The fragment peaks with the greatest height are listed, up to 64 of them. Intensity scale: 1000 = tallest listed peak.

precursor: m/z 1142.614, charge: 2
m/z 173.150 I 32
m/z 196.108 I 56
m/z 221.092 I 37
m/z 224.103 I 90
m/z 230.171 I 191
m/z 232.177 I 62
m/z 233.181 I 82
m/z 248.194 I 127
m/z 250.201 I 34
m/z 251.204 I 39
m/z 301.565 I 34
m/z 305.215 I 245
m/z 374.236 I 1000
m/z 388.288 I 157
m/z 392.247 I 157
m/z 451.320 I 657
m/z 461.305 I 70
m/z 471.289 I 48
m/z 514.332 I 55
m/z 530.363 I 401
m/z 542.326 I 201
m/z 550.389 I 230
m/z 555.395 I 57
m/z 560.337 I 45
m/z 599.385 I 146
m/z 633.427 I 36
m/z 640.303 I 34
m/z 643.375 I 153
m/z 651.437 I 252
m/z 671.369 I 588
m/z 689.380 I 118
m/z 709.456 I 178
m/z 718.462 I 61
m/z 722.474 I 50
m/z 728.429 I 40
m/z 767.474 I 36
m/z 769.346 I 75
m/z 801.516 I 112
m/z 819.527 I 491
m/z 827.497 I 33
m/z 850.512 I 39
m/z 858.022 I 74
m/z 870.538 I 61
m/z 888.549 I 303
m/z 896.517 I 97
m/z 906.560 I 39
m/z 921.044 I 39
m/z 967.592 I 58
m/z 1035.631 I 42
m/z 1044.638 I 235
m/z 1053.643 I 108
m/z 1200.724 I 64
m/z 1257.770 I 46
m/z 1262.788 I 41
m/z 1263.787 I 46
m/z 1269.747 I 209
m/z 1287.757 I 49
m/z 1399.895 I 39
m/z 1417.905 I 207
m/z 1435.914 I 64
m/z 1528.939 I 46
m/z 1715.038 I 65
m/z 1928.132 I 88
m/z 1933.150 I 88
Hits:
- (tmtpro)-S(ph)PAEPK(tmtpro)S(ph)PATVK(tmtpro) | 99%
Modifications: a TMTpro tag on the N-terminus, phosphorylation on S1, a TMTpro tag on K6, phosphorylation on S7 and a TMTpro tag on K12
Elemental formula: C77[13C]21H167N17[15N]6O33P2
Monoisotopic mass: 2283.2099 Da
Matched intensity: 50%
Bonds covered: 7 of 11
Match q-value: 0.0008
Protein: Neurofilament heavy polypeptide (Nefh, P19246)
Taxon: Mus musculus
Order not shown by the fragments: S1-A3, P5-S7
What each peak is: 451.320 -> y1; 550.389 -> y2; 651.437 -> y3; 722.474 -> y4; 819.527 -> y5; 640.303 -> b3; 769.346 -> b4; 633.427 -> y3-18; 801.516 -> y5-18; 888.549 -> y6-98; 1417.905 -> y8-98; 709.456 -> y8-98^2; 1715.038 -> y11-98; 858.022 -> y11-98^2; 471.289 -> b2-98; 542.326 -> b3-98; 671.369 -> b4-98; 1200.724 -> b6-98; 530.363 -> int. PK(tmtpro); 827.497 -> int. PAEPK(tmtpro); 305.215 -> tag ion

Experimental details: Material from Mus musculus was analysed. The sample: material: brain. Enzyme: trypsin. Fragmentation was carried out by HCD, with Q Exactive HF as the instrument.